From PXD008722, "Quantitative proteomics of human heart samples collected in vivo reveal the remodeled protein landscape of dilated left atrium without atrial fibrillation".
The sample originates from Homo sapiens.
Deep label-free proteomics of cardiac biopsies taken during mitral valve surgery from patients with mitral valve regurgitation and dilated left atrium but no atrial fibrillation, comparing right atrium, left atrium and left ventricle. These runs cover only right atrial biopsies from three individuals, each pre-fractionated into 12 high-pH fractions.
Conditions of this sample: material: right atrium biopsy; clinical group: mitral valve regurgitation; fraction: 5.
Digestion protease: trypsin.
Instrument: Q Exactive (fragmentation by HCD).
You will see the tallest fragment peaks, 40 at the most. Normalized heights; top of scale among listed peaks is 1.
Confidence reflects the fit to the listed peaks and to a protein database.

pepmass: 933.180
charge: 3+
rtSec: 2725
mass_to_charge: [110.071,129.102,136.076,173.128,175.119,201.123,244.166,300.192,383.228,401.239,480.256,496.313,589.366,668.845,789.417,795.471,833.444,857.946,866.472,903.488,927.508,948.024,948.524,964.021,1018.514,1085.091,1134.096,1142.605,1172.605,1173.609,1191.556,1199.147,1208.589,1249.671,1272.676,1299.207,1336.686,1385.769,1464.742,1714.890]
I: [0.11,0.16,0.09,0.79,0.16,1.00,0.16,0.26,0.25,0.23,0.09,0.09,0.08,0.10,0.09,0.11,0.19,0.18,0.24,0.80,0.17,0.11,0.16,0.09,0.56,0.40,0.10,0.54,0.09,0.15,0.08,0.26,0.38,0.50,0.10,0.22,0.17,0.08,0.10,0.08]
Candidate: SIVTLDGGKLVHLQKW[+3.9949]DGQETTLVR (probable)
Modified residues: oxidation to kynurenine on W16
Molecular formula: C123H205N35O39
Share of listed intensity explained: 90%
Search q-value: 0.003
Taxon: Homo sapiens
Neutral mass: 2796.518 Da
Stretches of unproven order: S1-I2, G7-K9, L10-V11, G18-E20, T21-V24
Peak labels:
175.12: y1
589.37: y5
903.49: y8
1018.51: y9
1208.59: y10
1336.69: y11
668.85: y11 2+
1464.74: y12
789.42: y13 2+
1714.89: y14
857.95: y14 2+
964.02: y16 2+
1085.09: y19 2+
1142.61: y20 2+
1199.15: y21 2+
1249.67: y22 2+
833.44: y22 3+
1299.21: y23 2+
866.47: y23 3+
201.12: b2
300.19: b3
401.24: b4
795.47: b15 2+
948.02: b17 2+
1191.56: y10-NH3
1134.10: y20-NH3 2+
383.23: b4-H2O
496.31: b5-H2O
173.13: a2
927.51: parent-NH3 3+
110.07: imm. H
948.52: b17 2+ 13C